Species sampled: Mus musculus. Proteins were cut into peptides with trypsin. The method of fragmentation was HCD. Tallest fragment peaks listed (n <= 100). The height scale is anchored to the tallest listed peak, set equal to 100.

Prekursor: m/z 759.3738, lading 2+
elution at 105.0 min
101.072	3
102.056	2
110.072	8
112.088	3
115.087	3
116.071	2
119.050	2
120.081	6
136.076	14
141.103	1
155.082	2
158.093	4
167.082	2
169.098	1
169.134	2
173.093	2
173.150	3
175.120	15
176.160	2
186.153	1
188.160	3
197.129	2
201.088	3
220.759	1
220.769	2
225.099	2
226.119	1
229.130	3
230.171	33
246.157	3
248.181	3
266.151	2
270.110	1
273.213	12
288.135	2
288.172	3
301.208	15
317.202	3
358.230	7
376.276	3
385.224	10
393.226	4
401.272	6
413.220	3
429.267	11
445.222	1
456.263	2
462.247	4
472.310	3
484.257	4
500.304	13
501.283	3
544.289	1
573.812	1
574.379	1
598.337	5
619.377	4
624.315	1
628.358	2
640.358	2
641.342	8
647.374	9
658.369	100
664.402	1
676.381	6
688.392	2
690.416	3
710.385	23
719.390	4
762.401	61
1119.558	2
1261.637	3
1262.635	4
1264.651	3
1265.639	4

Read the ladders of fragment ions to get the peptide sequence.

The precursor sits at m/z 759.3738 with charge 2+, so the neutral mass is 1516.733 Da.

For the y series, read from the C-terminus and start from water plus a proton (19.018):
y1 175.120: +156.102 = R
y2 246.157: +71.037 = A
y3 393.226: +147.069 = F
Last y -> MH+ (whole peptide): 1124.51 = an unresolved gap

In the b series, reading runs from the N-terminus and begins at a proton (1.007):
b1 301.208: +300.201 = A with the terminal +229.16
b2 358.230: +57.022 = G
b3 429.267: +71.037 = A
b4 500.304: +71.037 = A
b5 647.374: +147.070 = F
b6 762.401: +115.027 = D

From b 762.401, y 393.226 and the neutral mass: 363.12 = an unresolved gap

Sequence with mass gaps: [+229.1629]-AGAAFD(363.12 Da)FAR.

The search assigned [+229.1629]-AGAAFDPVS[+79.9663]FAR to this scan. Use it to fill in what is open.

Gap 363.12 -> PVS[+79.9663] (363.120)
Calculated mass 1516.728 Da; observed 1516.733 Da.

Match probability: 0.99
Peak assignments:
112.088 imm R-NH3
120.081 imm F
158.093 y1-NH3
169.134 int PV-CO
175.120 y1
197.129 int PV
229.130 y2-NH3
230.171 cleaved tag
246.157 y2
273.213 a1
301.208 b1
358.230 b2
393.226 y3
401.272 a3
429.267 b3
462.247 y4-H3PO4
472.310 a4
500.304 b4
619.377 a5
647.374 b5
658.369 y6-H3PO4
710.385 precursor-H3PO4 2+
762.401 b6
1119.558 y11-H3PO4